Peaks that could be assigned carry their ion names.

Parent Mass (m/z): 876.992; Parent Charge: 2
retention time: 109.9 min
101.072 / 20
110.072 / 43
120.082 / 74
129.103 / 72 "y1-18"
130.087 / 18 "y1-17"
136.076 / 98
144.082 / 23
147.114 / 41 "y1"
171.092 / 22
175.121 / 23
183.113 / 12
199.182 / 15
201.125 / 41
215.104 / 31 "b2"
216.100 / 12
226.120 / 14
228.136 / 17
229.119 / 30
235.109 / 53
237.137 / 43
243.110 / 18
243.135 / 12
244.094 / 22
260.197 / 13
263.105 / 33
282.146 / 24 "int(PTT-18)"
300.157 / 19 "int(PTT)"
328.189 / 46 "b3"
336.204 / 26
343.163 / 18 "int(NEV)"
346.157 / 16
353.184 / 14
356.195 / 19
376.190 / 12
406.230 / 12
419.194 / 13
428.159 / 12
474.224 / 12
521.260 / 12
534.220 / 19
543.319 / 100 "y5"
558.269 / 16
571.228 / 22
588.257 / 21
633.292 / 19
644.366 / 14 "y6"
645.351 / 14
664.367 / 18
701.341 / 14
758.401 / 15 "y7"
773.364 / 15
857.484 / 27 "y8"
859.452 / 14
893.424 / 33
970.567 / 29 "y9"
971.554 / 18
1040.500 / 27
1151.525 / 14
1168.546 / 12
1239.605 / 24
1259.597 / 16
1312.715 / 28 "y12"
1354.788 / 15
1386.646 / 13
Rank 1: VDLINEVIVNTPPTTK
How sure: confident, 99%
Close rivals: none close
Modifications: none; Elemental formula: C78H133N19O26; Calculated mass: 1751.9669 Da; Matched intensity: 30%; Bond coverage: 9 of 15; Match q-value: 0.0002

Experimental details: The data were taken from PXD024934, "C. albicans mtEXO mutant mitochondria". The biological source of the sample is Candida albicans. Experimental condition: material: isolated mitochondria; extract: FASP trypsin digest. Cleaved with trypsin. Tandem mass spectra were obtained on LTQ Orbitrap Elite by means of HCD fragmentation.